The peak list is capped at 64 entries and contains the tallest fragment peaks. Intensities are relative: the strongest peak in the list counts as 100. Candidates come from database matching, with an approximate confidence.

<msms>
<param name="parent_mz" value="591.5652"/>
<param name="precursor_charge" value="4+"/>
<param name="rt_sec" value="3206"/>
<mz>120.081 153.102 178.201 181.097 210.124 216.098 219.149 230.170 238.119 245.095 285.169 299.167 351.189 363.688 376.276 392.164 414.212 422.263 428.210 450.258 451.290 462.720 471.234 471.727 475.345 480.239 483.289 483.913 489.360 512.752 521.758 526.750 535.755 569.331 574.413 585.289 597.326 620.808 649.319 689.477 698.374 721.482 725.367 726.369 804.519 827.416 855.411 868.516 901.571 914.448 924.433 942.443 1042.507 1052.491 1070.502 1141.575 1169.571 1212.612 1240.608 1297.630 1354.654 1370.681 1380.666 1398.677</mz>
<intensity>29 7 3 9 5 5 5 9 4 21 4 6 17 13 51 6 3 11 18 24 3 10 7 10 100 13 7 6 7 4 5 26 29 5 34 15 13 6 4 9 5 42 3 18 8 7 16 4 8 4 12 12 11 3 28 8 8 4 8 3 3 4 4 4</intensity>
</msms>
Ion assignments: 376.276 (y1 +K[TMT6plex]), 475.345 (y2 +V), 574.413 (y3 +V), 721.482 (y4 +F), 868.516 (y5 +M[Oxidation]), 483.289 (y6(2+) +P), 351.189 (b3 +RGH), 450.258 (b4 +V), 597.326 (b5 +F), 299.167 (b5(2+)), 726.369 (b6 +E), 363.688 (b6(2+)), 855.411 (b7 +E), 428.210 (b7(2+)), 942.443 (b8 +S), 471.727 (b8(2+)), 1070.502 (b9 +Q), 535.755 (b9(2+)), 1169.571 (b10 +V), 585.289 (b10(2+)), 1240.608 (b11 +A), 620.808 (b11(2+)), 414.212 (b11(3+)), 1297.630 (b12 +G), 649.319 (b12(2+)), 1398.677 (b13 +T), 804.519 (y5-CH4SO), 901.571 (y6-CH4SO), 451.290 (y6-CH4SO(2+)), 924.433 (b8-H2O), 462.720 (b8-H2O(2+)), 1052.491 (b9-H2O), 526.750 (b9-H2O(2+)), 1380.666 (b13-H2O), 422.263 (a4), 569.331 (a5), 698.374 (a6), 827.416 (a7), 914.448 (a8), 1042.507 (a9), 1141.575 (a10), 1212.612 (a11), 1370.681 (a13), 216.098 (int(SQ)), 245.095 (int(PM[Oxidation])), 392.164 (int(PM[Oxidation]F)), 120.081 (Imm-F), 230.170 (whole tag)
Call: RGHVFEESQVAGTPM[Oxidation]FVVK[TMT6plex], probability 98%
Molecular formula: C103[13C]4H168N27[15N]O30S
Theoretical neutral mass: 2362.2306 Da
Mass error: +0.4 ppm
Matched intensity: 88%
Bond coverage: 16 of 18
From protein: Elongation factor 2 (Eef2, P58252)
Location: 767-785
Measured neutral mass: 2362.232 Da

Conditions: Source organism: Mus musculus. Sample conditions: run type: fraction series; material: liver; genotype: Hlcs floxed; time: 24 h fasted; tmt mix: eGFP-injected control and iCre-injected Hlcs liver knockout; fraction: 14. The digestion used trypsin. Run on Orbitrap Fusion Lumos, fragmented with HCD.